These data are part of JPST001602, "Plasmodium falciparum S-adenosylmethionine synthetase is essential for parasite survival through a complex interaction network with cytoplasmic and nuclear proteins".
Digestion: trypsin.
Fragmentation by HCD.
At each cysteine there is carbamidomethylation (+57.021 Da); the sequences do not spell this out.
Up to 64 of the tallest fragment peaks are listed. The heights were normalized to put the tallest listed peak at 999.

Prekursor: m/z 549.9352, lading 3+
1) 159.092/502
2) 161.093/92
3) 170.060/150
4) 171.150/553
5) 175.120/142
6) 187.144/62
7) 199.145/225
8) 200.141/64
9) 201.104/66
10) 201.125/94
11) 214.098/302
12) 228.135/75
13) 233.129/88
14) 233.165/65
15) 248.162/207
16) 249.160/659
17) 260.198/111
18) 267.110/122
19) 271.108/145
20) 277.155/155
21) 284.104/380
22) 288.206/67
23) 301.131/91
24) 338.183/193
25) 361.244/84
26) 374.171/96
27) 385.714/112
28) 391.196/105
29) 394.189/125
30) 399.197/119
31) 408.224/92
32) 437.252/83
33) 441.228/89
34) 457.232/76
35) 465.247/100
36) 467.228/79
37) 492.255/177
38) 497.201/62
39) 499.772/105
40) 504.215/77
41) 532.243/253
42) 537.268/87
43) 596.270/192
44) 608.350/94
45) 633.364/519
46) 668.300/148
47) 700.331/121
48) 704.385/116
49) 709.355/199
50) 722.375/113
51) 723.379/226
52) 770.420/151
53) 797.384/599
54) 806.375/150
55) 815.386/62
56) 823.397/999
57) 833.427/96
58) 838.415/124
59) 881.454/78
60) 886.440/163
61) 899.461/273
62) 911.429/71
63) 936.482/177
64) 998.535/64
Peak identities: y(2) 248.162, y(3) 361.244, y(6) 704.385, y(7) 833.427, b(6) 668.300, a(2) 161.093
Hits: {"TSLHNDFEDDIITK": "probable"}
PTMs: none
Formula: C71H110N18O27
Theoretical neutral mass: 1646.7788 Da
Precursor mass error: +3.0 ppm
Bonds covered: 5 of 13
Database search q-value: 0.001
Precursor neutral mass: 1646.784 Da
Order taken from the database: T1-D6, D9-I11, T13-K14
Probably mixed in: YLNLEEYR (2+, m/z 550.28): y(1) 175.120, b(2) 277.155, y(2) 338.183, b(3) 391.196, y(3) 467.228, y(4) 596.270, y(5) 709.355, y(6) 823.397, y(7) 936.482